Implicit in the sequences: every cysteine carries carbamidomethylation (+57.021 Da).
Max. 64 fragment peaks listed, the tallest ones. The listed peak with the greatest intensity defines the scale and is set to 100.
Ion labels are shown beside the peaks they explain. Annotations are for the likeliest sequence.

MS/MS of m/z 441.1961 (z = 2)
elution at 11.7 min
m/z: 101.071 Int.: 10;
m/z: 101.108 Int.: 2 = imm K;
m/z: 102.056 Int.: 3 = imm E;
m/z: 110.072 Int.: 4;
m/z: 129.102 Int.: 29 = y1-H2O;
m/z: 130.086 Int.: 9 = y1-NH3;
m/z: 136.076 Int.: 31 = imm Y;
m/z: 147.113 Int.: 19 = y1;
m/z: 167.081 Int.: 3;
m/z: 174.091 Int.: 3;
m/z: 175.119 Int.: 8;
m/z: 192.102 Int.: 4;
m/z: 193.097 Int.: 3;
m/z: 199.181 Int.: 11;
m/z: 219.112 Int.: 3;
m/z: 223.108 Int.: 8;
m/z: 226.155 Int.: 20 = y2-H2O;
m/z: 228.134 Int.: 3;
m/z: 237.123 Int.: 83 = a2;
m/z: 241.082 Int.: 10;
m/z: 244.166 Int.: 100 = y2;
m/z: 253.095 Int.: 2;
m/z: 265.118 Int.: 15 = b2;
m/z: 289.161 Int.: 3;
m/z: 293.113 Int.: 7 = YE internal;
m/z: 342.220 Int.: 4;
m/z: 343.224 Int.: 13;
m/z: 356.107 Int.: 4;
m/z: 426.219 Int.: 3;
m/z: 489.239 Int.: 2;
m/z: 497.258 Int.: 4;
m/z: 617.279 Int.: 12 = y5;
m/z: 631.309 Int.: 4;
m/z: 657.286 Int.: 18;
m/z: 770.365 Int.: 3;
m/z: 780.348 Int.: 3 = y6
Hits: {"TYEEDPK": 0.95}
Mods: none | Formula: C38H56N8O16 | Explained intensity: 72% | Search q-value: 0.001 | Protein: ATP-dependent RNA helicase DHX29 (DHX29, Q7Z478) | Measured neutral mass: 880.378 Da | Residues the ladder does not order: E3-D5

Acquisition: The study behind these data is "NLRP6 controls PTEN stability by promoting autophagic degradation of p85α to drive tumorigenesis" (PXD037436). Sample from Homo sapiens. Sample details: treatment: Flag-p85α plasmid transfection; extract: anti-Flag immunoprecipitation, SDS-PAGE in-gel digest. Enzyme: trypsin. Instrument = Q Exactive; fragmentation = HCD.